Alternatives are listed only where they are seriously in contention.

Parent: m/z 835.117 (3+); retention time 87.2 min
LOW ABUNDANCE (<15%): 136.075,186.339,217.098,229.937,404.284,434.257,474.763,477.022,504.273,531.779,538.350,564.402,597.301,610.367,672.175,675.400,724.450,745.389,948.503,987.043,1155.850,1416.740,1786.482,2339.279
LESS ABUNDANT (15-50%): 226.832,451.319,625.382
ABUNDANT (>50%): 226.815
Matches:
#1 [+304.2071]-ELQC[+57.0215]INMSSLDALVSSK[+304.2071]: high
Mods: a TMTpro tag on the N-terminus, carbamidomethylation on C4 and a TMTpro tag on K17
Formula: C94[13C]14H185N23[15N]4O35S2
Calculated mass: 2502.3319 Da
Bonds covered: 7 of 16
Precursor neutral mass: 2502.329 Da
Interpreted peaks: 434.257 (b1), 451.319 (y1), 538.350 (y2), 625.382 (y3), 675.400 (b3), 724.450 (y4), 948.503 (b5)

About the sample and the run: Enzyme used for proteolysis: trypsin. Acquired on Orbitrap Fusion Lumos.